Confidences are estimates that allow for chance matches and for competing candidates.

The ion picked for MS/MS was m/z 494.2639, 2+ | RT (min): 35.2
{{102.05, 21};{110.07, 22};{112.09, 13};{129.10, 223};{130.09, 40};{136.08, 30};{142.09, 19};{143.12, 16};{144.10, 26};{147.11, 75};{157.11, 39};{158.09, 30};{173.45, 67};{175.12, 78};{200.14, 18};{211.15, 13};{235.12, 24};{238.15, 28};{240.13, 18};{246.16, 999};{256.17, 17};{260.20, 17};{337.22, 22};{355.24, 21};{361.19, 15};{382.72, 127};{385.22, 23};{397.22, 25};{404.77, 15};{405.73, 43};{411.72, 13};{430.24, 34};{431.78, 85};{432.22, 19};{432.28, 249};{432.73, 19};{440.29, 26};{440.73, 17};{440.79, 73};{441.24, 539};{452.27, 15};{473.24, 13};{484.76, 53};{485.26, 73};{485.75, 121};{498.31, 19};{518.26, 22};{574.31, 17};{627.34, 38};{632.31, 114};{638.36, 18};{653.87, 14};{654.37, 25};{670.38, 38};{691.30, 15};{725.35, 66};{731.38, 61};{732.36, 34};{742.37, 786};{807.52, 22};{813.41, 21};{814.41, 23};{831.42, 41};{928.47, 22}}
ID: RVEIEDAR [99%]
PTMs: none; Monoisotopic mass: 986.5145 Da; Mass error: -1.3 ppm; Matched intensity: 50%; Bonds covered: 7 of 7; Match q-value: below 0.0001; Neutral mass: 986.513 Da
Ions assigned:
102.05: immonium E
112.09: immonium R-NH3
157.11: y1-H2O
158.09: y1-NH3
175.12: y1
246.16: y2
361.19: y3
385.22: b3
485.26: precursor-H2O++
485.75: precursor-NH3++
498.31: b4
627.34: b5
725.35: b6-NH3
732.36: y6
742.37: b6
813.41: b7
814.41: y7-NH3
831.42: y7

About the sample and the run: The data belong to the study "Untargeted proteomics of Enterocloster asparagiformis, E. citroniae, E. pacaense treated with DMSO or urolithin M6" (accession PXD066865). Sample conditions: material: cell lysate; treatment: vehicle (DMSO); time: 4 h. Digestion enzyme: trypsin. Acquisition instrument: Orbitrap Fusion.